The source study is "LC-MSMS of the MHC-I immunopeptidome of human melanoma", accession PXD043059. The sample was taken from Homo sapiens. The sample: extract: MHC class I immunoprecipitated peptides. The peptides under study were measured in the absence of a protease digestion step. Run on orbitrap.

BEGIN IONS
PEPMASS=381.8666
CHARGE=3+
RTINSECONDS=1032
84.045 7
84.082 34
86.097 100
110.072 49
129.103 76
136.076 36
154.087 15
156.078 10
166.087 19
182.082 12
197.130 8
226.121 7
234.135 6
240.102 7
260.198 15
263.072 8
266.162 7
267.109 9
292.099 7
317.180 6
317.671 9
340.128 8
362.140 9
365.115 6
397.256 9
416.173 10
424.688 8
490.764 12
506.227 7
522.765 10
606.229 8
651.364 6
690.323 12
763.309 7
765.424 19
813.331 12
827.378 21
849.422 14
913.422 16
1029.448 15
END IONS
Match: VM[Oxidation]DQKEHKL
How sure: highly likely
Mass error: +2.2 ppm
Bonds covered: 4 of 8
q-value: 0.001
Protein match: Heterogeneous nuclear ribonucleoprotein D0 (HNRNPD, Q14103)
Position in protein: 154-162
Organism: Homo sapiens
Neutral mass: 1142.578 Da
Ions assigned:
| m/z | ion |
|---|---|
| 84.045 | imm(E-H2O) |
| 84.082 | imm(K-NH3) |
| 86.097 | imm(L/I) |
| 110.072 | imm(H) |
| 260.198 | y2 |
| 362.140 | b3 |
| 397.256 | y3 |
| 490.764 | y8-CH4SO++ |
| 522.765 | y8++ |
| 765.424 | y6-NH3 |